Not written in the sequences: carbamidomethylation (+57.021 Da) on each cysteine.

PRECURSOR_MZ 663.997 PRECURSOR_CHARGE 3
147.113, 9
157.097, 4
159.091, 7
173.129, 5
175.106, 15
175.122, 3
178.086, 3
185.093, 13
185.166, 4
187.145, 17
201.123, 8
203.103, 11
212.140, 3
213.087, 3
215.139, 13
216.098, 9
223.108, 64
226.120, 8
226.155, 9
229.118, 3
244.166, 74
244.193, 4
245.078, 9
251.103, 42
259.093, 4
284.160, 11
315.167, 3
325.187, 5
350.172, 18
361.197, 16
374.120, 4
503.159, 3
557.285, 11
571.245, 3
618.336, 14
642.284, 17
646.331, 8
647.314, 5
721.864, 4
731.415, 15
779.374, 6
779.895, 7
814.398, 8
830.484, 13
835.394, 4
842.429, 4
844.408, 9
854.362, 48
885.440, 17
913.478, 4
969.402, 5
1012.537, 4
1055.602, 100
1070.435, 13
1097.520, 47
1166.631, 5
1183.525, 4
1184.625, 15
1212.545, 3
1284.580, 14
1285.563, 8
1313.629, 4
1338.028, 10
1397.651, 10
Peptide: SYVLTLTDPDAPSRDDPK
Probability: 0.90
Molecular formula: C86H136N22O32; Bonds covered: 8 of 17; Protein: Carboxypeptidase Y inhibitor (BJF96_g24, A0A2J8CGS1); Observed mass: 1988.969 Da
Peak annotations: 147.113 y1, 223.108 a2, 226.155 y2-18, 244.166 y2, 251.103 b2, 350.172 b3, 571.245 int(PSRDD), 814.398 y7, 885.440 y8, 1097.520 y10, 1212.545 y11

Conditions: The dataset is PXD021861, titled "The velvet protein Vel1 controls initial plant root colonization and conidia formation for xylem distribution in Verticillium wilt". Material from Verticillium dahliae JR2 was analysed. The sample: strain: JR2; material: mycelium; medium: potato dextrose medium; time: 72 h growth; extract: GFP-Trap affinity pull-down. Proteins were proteolysed with trypsin. The peptides were measured on Q Exactive HF. Charge deconvolution was applied to those fragments whose charge was readable.